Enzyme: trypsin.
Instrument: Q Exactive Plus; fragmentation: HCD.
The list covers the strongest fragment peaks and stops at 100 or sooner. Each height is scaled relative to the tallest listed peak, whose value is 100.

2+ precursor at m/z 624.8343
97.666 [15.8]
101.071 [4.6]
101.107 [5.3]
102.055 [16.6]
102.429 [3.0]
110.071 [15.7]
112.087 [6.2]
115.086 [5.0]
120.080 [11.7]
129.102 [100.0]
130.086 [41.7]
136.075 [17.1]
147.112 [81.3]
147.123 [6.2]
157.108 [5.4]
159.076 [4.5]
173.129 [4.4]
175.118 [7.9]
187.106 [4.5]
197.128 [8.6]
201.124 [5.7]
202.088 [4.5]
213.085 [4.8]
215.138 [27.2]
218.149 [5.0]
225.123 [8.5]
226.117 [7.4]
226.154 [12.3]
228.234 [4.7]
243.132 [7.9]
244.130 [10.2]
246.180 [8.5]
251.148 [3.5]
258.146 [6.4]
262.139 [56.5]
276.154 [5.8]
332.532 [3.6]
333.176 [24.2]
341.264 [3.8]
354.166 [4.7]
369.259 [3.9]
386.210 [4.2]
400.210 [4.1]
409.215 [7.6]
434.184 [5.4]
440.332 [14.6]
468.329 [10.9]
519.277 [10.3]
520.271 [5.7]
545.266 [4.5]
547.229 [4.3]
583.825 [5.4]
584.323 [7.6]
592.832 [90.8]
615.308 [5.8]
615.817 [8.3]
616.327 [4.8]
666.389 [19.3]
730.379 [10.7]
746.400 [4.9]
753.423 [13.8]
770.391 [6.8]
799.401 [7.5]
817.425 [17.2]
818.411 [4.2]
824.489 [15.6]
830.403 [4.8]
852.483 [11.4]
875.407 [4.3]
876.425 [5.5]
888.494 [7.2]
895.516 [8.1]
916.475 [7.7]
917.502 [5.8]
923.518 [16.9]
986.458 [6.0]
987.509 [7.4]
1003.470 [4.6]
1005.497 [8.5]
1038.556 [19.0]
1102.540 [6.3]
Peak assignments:
147.112,y1
262.139,y2
333.176,y3
519.277,y5
369.259,b3
468.329,b4
730.379,b6
817.425,b7
409.215,b7++
916.475,b8
987.509,b9
1102.540,b10
129.102,y1-H2O
130.086,y1-NH3
244.130,y2-H2O
666.389,b6-CH4SO
753.423,b7-CH4SO
799.401,b7-H2O
400.210,b7-H2O++
1038.556,b10-CH4SO
341.264,a3
440.332,a4
888.494,a8
592.832,prec-CH4SO++
616.327,prec-NH3++
258.146,SVA internal
101.107,Imm-K
112.087,Imm-R-NH3
Peptide call: RVLVM[+15.9949]DSVADK
Est. probability: 99%
Next best: n/a
Mass error: -0.3 ppm
Explained intensity: 60%
Bond coverage: 7 of 10
Observed mass: 1247.654 Da